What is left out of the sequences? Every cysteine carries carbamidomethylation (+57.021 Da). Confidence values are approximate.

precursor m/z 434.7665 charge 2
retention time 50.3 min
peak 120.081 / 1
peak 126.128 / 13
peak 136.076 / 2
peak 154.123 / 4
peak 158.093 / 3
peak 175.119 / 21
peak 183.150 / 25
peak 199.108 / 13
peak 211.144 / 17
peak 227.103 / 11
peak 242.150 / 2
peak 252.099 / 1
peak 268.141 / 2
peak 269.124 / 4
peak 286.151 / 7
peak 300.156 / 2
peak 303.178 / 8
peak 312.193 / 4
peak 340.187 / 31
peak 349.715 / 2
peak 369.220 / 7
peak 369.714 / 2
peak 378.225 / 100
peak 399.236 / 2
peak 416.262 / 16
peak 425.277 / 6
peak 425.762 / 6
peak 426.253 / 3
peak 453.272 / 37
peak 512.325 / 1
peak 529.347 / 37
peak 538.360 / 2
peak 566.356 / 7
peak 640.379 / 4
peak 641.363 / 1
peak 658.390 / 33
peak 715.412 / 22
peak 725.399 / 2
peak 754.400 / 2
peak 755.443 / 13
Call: IPELLAGR
Assignment confidence: fair, 75%
Peak labels: 158.093 [y1-NH3]; 175.119 [y1]; 183.150 [a2]; 199.108 [int(PE-CO)]; 211.144 [b2]; 227.103 [int(PE)]; 242.150 [int(LAG)]; 286.151 [y3-NH3]; 303.178 [y3]; 312.193 [a3]; 340.187 [b3]; 369.220 [y7-H2O^2]; 369.714 [y7-NH3^2]; 378.225 [y7^2]; 399.236 [y4-NH3]; 416.262 [y4]; 425.277 [a4]; 425.762 [p-H2O^2]; 426.253 [p-NH3^2]; 453.272 [b4]; 512.325 [y5-NH3]; 529.347 [y5]; 538.360 [a5]; 566.356 [b5]; 640.379 [y6-H2O]; 641.363 [y6-NH3]; 658.390 [y6]; 755.443 [y7]

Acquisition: The sample under study is from Moorella thermoacetica ATCC 39073. Experimental condition: strain: ATCC 39073. The peptides result from digestion with trypsin. Fragmentation was carried out by HCD, with Orbitrap Fusion Lumos as the instrument.